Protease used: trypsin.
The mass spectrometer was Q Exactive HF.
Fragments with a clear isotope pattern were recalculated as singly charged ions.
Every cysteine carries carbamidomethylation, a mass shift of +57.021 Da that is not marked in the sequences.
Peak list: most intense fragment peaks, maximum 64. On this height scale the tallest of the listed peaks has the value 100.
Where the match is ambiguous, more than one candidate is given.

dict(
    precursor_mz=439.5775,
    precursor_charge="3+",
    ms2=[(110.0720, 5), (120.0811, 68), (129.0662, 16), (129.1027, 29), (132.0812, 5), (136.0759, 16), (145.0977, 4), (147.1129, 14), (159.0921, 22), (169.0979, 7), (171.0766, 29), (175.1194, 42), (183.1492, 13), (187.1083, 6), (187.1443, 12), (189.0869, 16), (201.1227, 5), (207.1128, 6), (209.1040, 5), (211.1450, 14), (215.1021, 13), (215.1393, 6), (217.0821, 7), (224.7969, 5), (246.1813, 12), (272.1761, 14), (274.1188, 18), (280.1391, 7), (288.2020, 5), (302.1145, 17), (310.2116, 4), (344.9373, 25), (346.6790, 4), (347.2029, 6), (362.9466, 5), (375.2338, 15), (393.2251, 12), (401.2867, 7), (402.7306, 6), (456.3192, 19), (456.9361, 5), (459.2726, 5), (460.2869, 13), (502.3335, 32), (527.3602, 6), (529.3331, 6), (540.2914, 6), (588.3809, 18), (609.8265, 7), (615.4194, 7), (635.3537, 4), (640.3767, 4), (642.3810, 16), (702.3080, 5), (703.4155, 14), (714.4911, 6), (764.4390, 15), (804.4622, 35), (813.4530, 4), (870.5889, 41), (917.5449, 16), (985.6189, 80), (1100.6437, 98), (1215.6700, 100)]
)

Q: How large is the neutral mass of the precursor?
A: 1315.711 Da = 3 × (m/z − 1.00728).

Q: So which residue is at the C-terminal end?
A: That is arginine (R).

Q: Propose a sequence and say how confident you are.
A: TDDDRVLTLLR
Assignment confidence: firm, 99%

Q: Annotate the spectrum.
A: y10 (1215.67), y9 (1100.64), y8 (985.62), y1 (175.12), y7 (870.59), y4 (502.33), a2 (189.09), LT-CO internal (187.14), b2 (217.08), y5 (615.42), y3 (401.29), LT internal (215.14), y6 (714.49), b6 (702.31), y2 (288.20)

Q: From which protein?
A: Porphobilinogen deaminase (BJF96_g6748, A0A2J8BZ59), residues 231 to 241.

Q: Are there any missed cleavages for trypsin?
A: The sequence shows 1: after R5.

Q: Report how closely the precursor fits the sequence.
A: The calculated m/z comes out at 439.5771, for an error of +0.8 ppm.